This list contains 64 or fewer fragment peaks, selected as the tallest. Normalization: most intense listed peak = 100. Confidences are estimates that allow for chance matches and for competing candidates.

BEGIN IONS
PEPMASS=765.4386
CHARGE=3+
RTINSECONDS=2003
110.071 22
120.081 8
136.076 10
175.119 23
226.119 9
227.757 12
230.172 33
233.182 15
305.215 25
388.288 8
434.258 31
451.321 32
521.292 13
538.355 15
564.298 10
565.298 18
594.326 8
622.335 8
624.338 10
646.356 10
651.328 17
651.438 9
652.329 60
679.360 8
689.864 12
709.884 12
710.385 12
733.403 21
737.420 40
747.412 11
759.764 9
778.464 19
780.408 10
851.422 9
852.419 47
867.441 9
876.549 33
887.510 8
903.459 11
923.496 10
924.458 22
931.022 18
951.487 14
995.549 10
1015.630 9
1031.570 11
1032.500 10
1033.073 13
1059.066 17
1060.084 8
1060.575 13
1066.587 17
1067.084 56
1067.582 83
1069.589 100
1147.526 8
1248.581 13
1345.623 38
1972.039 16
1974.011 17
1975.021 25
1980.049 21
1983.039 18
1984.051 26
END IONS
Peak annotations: 451.321 = y1+ +K(tmtpro), 538.355 = y2+ +S, 651.438 = y3+ +L, 876.549 = y5+ +PQ, 887.510 = y14++, 931.022 = y15++ +S, 434.258 = b1+ +(tmtpro)-E, 521.292 = b2+ +S, 622.335 = b3+ +T, 679.360 = b4+ +G, 780.408 = b5+ +T, 867.441 = b6+ +S, 924.458 = b7+ +G, 709.884 = b11++, 1015.630 = y6-NH3+, 759.764 = parent-NH3+++, 305.215 = cleaved tag, 710.385 = b11++ M+1
Match: (tmtpro)-ESTGTSGPLQRPQLSK(tmtpro)
Posterior probability: 99%
Other candidates: none found
Modifications: a TMTpro tag on the N-terminus and a TMTpro tag on K16 | Intensity explained: 22% | Backbone bonds with an ion: 11 of 15 | Species: Homo sapiens | Measured neutral mass: 2293.294 Da

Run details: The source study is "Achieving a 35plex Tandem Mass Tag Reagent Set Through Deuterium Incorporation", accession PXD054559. Species: Homo sapiens. Recorded for this sample: material: cells. The digestion used trypsin. Dissociation method: HCD.